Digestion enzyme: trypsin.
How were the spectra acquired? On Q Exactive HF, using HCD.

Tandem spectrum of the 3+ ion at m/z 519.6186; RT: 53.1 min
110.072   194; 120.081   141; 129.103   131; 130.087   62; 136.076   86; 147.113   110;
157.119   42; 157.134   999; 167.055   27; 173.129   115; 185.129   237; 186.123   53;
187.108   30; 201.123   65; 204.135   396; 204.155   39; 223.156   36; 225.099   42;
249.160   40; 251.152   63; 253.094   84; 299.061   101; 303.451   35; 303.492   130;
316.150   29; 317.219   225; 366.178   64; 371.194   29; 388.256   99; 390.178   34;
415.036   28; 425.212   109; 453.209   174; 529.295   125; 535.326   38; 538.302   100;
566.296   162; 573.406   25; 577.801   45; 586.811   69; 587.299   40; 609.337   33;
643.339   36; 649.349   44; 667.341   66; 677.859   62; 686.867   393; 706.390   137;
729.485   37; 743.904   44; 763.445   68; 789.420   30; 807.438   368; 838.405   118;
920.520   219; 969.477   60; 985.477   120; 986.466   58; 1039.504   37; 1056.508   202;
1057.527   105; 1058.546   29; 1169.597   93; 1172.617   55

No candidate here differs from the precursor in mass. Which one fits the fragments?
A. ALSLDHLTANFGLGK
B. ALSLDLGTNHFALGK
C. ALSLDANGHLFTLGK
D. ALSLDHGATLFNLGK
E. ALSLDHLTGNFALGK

E

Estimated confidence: 99%
Matched peaks: a2 (157.134); y2 (204.135); y13 2+ (686.867); y8 (807.438); b2 (185.129); y3 (317.219); y9 (920.520); immonium H (110.072); SLDH internal (453.209); immonium F (120.081); y7 (706.390); y1-H2O (129.103); y10 2+ (529.295); LS-CO internal (173.129); y1 (147.113); y4 (388.256); b11 (1169.597); DH internal (253.094); y11 2+ (586.811); LS internal (201.123); LDH internal (366.178); HL internal (251.152); y13-H2O 2+ (677.859); y1-NH3 (130.087); y11 (1172.617); y2-H2O (186.123); y11-H2O 2+ (577.801); DH-CO internal (225.099); y5 (535.326); HL-CO internal (223.156); GNFA internal (390.178); y2-NH3 (187.108); SLD internal (316.150)